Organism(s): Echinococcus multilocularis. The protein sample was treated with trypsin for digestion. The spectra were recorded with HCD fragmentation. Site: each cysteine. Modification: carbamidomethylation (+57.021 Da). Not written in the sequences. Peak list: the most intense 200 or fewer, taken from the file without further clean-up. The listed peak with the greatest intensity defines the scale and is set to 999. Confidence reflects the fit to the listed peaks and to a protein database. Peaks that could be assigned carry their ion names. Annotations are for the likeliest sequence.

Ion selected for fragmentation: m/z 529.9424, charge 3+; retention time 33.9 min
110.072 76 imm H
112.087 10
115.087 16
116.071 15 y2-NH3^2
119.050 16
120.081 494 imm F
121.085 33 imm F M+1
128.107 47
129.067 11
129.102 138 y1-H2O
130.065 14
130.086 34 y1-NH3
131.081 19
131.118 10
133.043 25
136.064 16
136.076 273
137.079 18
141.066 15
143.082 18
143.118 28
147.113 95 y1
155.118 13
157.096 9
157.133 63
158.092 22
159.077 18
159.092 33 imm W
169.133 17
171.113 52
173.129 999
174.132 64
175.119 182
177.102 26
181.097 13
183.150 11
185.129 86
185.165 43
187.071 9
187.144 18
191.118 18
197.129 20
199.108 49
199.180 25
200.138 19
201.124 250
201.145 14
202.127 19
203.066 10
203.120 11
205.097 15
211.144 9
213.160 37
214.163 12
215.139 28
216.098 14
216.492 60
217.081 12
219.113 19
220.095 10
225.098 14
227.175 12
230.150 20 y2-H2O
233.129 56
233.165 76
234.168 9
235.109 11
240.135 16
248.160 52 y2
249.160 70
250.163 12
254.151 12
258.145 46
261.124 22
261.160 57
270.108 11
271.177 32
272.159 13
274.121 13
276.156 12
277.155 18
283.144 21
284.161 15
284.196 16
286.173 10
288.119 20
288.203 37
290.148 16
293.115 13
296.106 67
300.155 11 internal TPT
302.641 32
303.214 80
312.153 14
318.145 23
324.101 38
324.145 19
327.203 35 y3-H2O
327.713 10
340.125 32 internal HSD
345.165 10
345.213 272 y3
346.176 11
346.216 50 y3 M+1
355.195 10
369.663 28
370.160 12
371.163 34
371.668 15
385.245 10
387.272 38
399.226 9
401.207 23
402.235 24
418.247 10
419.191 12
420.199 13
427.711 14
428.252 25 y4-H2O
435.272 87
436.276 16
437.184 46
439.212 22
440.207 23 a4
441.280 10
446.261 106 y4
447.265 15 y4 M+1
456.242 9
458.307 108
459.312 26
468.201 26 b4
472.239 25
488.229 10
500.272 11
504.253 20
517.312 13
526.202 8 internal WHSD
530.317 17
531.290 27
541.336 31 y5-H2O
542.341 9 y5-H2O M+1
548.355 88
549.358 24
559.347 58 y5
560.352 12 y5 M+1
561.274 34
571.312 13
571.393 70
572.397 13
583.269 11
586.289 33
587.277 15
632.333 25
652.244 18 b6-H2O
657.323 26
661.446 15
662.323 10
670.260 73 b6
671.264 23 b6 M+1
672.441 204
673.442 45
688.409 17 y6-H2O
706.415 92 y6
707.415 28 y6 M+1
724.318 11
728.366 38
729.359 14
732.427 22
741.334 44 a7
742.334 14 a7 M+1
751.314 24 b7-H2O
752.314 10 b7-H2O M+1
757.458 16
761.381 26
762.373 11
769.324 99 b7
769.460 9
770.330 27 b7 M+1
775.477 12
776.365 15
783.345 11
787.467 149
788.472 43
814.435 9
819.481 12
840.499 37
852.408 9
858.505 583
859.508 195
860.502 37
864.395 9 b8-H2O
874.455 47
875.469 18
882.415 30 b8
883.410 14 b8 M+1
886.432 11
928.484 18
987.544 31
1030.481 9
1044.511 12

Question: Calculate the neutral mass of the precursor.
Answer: 1586.805 Da = 3 × (m/z − 1.00728).

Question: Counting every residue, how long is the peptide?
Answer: Length: 14 residues.

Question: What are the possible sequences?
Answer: GSWHSDVLFLTPTK, probability 0.99
Apparently also in the isolation window: SIADTLAVIR (2+, m/z 529.81): 175.119 y1, 201.124 b2, 272.159 b3, 288.203 y2, 387.272 y3, 458.307 y4, 571.393 y5, 672.441 y6, 787.467 y7, 858.505 y8